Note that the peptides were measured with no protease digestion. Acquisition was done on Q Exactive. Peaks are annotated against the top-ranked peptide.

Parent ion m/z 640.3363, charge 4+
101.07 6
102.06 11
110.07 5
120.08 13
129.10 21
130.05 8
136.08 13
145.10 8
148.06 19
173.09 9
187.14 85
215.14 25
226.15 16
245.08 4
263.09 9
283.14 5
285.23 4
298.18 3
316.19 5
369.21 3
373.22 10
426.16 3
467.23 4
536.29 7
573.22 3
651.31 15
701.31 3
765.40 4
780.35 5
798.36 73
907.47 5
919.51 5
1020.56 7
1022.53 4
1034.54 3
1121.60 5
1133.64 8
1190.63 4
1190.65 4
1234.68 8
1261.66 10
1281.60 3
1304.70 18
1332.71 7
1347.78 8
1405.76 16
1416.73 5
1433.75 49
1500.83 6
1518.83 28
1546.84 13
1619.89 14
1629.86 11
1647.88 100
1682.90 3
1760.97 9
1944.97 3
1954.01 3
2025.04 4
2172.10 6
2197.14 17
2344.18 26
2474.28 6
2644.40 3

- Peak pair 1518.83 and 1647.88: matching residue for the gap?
  gap=129.05; residue=glutamate (E); residue mass=129.04

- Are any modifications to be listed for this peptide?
  The answer is no.

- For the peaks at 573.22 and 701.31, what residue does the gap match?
  The separation is 128.09, consistent with lysine (K) at residue mass 128.09.

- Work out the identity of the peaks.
  1647.88 [b16], 187.14 [a2], 798.36 [y6], 1518.83 [b15], 2344.18 [y21], 215.14 [b2], 148.06 [y1], 226.15 [internal PK], 651.31 [internal PKFYD], 1619.89 [a16], 120.08 [imm(F)], 136.08 [imm(Y)], 102.06 [imm(E)], 1629.86 [b16-H2O], 373.22 [internal PKF], 263.09 [y2], 173.09 [internal TA], 1760.97 [b17], 130.05 [y1-H2O], 1347.78 [b13], 145.10 [internal TA-CO], 1234.68 [b12], 536.29 [internal PKFY], 2172.10 [y19], 1500.83 [b15-H2O], 110.07 [imm(H)], 316.19 [b3], 780.35 [y6-H2O], 1121.60 [b11], 1022.53 [b10], 245.08 [y2-H2O], 573.22 [y4], 369.21 [b4-H2O], 701.31 [y5], 1944.97 [y16], 298.18 [b3-H2O]

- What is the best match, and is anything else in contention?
  TITAAGVDHRVILGNELPKFYDE
Confidence: almost certain

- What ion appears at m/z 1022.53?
  m/z 1022.53 corresponds to b10, i.e. the first 10 residues (TITAAGVDHR), charge 1+.

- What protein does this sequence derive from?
  Proteasome subunit beta type-9 (PSMB9, P28065), residues 197 to 219.

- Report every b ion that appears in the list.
  b2, b3, b10, b11, b12, b13, b15, b16 and b17.